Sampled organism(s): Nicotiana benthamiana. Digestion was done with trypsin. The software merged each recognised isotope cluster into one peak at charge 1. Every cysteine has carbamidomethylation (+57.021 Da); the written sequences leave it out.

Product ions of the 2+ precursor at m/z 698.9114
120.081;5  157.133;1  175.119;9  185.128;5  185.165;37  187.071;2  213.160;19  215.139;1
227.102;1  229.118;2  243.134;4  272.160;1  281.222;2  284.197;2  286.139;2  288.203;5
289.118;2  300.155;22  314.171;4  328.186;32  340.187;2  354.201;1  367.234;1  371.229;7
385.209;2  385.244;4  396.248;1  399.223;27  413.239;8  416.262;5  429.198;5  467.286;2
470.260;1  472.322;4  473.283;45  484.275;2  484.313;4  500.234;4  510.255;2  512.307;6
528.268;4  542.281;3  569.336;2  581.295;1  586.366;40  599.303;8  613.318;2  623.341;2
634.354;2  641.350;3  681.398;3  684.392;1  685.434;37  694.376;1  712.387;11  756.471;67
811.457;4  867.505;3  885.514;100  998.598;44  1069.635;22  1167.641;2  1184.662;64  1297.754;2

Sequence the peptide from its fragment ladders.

The precursor ion at m/z 698.9114 carries charge 2+, so its neutral mass is 1395.808 Da.

For the y series, read from the C-terminus and start from water plus a proton (19.018):
y1 175.119: +156.101 = R
y2 288.203: +113.084 = L/I
y3 416.262: +128.059 = Q
y4 473.283: +57.021 = G
y5 586.366: +113.083 = L/I
y6 685.434: +99.068 = V
y7 756.471: +71.037 = A
y8 885.514: +129.043 = E
y9 998.598: +113.084 = L/I
y10 1069.635: +71.037 = A
y11 1184.662: +115.027 = D
y12 1297.754: +113.092 = L/I
Mass difference, last y ion to MH+: 99.06 = V

With a proton (1.007) as the starting point, the b ladder from the N-terminus reads:
b2 213.160: +212.153 = a gap (could be L/I + V, in either order)
b3 328.186: +115.026 = D
b4 399.223: +71.037 = A
b5 512.307: +113.084 = L/I
b6 641.350: +129.043 = E
b7 712.387: +71.037 = A
b8 811.457: +99.070 = V

Sequence matched: VLDALEAVLGQLR (theoretical mass 1395.809 Da). The masses do not tell L from I, so that choice is not read from the ladders.

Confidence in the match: almost certain, 99%
Fragment assignments:
157.133 → AL-CO internal
175.119 → y1+
185.128 → AL internal
185.165 → a2+
187.071 → DA internal
213.160 → b2+
215.139 → LE-CO internal
229.118 → LD internal
243.134 → LE internal
284.197 → AVL internal
288.203 → y2+
300.155 → LDA internal
314.171 → ALE internal
328.186 → b3+
371.229 → a4+
385.209 → ALEA internal
399.223 → b4+
413.239 → LDAL internal
416.262 → y3+
429.198 → DALE internal
473.283 → y4+
484.313 → a5+
512.307 → b5+
569.336 → y5-NH3+
586.366 → y5+
623.341 → b6-H2O+
641.350 → b6+
684.392 → a7+
685.434 → y6+
694.376 → b7-H2O+
712.387 → b7+
756.471 → y7+
811.457 → b8+
867.505 → y8-H2O+
885.514 → y8+
998.598 → y9+
1069.635 → y10+
1167.641 → y11-NH3+
1184.662 → y11+
1297.754 → y12+